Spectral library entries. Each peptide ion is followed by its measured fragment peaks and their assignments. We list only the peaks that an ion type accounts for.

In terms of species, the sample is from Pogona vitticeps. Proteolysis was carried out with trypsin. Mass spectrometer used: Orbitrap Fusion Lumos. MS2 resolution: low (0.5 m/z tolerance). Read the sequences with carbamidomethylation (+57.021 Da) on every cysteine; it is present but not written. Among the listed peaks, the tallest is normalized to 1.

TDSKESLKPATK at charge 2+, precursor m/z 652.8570
248.23 = 0.10 [y2]; 398.30 = 0.06 [y4-18]
414.28 = 0.06 [b4-18]; 416.29 = 0.49 [y4]
432.33 = 0.06 [b4]; 501.44 = 0.18 [y9^2]
536.01 = 0.19 [y10-18^2]; 544.74 = 1.00 [y10^2]
580.02 = 0.10 [b11^2]; 593.50 = 0.09 [y11-18^2]
602.53 = 0.18 [y11^2]; 643.71 = 0.73 [precursor-18^2]
657.54 = 0.09 [y6]; 733.42 = 0.05 [a7]
743.46 = 0.11 [b7-18]; 744.48 = 0.47 [y7]
761.39 = 0.19 [b7]; 855.47 = 0.12 [y8-18]
873.51 = 0.64 [y8]; 889.50 = 0.28 [b8]
1001.66 = 0.06 [y9]; 1057.60 = 0.13 [b10]
1088.68 = 0.11 [y10]; 1158.65 = 0.12 [b11]
Match probability: 0.99

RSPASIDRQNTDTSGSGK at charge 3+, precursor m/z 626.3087
204.18 = 0.07 [y2]; 481.22 = 0.04 [b5-18]
499.09 = 0.06 [b5]; 536.38 = 0.16 [y6]
563.47 = 0.07 [b10^2]; 575.94 = 0.21 [y11^2]
605.01 = 0.06 [b11-18^2]; 620.65 = 1.00 [precursor-18^3]
671.46 = 0.46 [b12^2]; 721.79 = 0.05 [b13^2]
727.40 = 0.15 [b7]; 733.40 = 0.09 [y14^2]
765.52 = 0.15 [b14^2]; 794.09 = 0.31 [b15^2]
817.55 = 0.13 [y16^2]; 828.65 = 0.17 [b16-18^2]
837.48 = 0.39 [b16^2]; 852.08 = 0.16 [y17-18^2]
861.24 = 0.16 [y17^2]; 866.14 = 0.56 [b17^2]
Match probability: 0.99

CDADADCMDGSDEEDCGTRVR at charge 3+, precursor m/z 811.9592
175.22 = 0.04 [y1]; 276.09 = 0.33 [b2]
347.12 = 0.22 [b3]; 374.85 = 0.13 [y6^2]
444.18 = 0.06 [b4-18]; 462.14 = 0.18 [b4]
496.86 = 0.05 [y8^2]; 561.46 = 0.17 [y9^2]
691.06 = 0.76 [y12^2]; 731.47 = 0.06 [y6-17]
748.51 = 0.51 [y13^2 or y6]; 790.21 = 0.05 [b7-18]
806.29 = 0.24 [precursor-18^3]; 814.06 = 0.27 [y14^2]
863.51 = 0.06 [y7]; 894.10 = 0.77 [y15^2]
951.60 = 0.85 [y16^2]; 978.06 = 0.10 [y17-18^2]
987.06 = 1.00 [y17^2]; 1035.71 = 0.15 [y18-18^2 or y18-17^2]
1044.64 = 0.82 [y18^2]; 1080.15 = 0.99 [y19^2]
1121.50 = 0.11 [y9]; 1128.60 = 0.08 [y20-18^2]
1137.67 = 0.31 [y20^2]; 1363.58 = 0.05 [y12-17]
Match probability: 0.99

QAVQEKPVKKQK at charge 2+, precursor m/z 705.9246
200.13 = 0.03 [b2]; 257.20 = 0.02 [y2-18]
258.19 = 0.06 [y2-17]; 275.27 = 0.04 [y2]
282.18 = 0.02 [b3-17]; 299.29 = 0.05 [b3]
403.38 = 0.04 [y3]; 410.27 = 0.02 [b4-17]
427.24 = 0.01 [b4]; 531.44 = 0.03 [y4]
538.32 = 0.02 [b5-18]; 539.30 = 0.04 [b5-17]
606.63 = 0.11 [y10^2]; 633.15 = 0.15 [b11^2 or y11-18^2]
642.04 = 0.13 [y11^2]; 666.39 = 0.03 [b6-18]
667.25 = 0.01 [b6-18 M+1]; 684.52 = 0.02 [b6]
697.29 = 1.00 [precursor-18^2]; 709.49 = 0.02 [y6-18]
727.51 = 0.15 [y6]; 855.59 = 0.08 [y7]
880.48 = 0.02 [b8]; 966.69 = 0.02 [y8-18]
984.65 = 0.08 [y8]; 991.61 = 0.03 [b9-17]
1008.67 = 0.03 [b9]; 1095.71 = 0.05 [y9-17]
1112.72 = 0.09 [y9]; 1119.66 = 0.07 [b10-17]
1136.73 = 0.07 [b10]; 1211.79 = 0.07 [y10]
1264.75 = 0.02 [b11]
Match probability: 0.99

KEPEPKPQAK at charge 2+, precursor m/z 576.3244
218.19 = 0.01 [y2]; 240.16 = 0.25 [b2-18]
258.21 = 0.05 [b2]; 355.09 = 0.32 [b3]
443.32 = 0.11 [y4]; 447.95 = 0.47 [y8^2]
484.24 = 0.05 [b4]; 503.31 = 0.17 [b9^2 or y9-18^2]
512.46 = 0.10 [y9^2]; 567.64 = 0.11 [precursor-18^2]
668.42 = 0.34 [y6]; 709.38 = 0.02 [b6]
797.49 = 0.03 [y7]; 876.55 = 0.06 [y8-18]
894.52 = 1.00 [y8]; 934.60 = 0.03 [b8]
1023.58 = 0.13 [y9]
Match probability: 0.99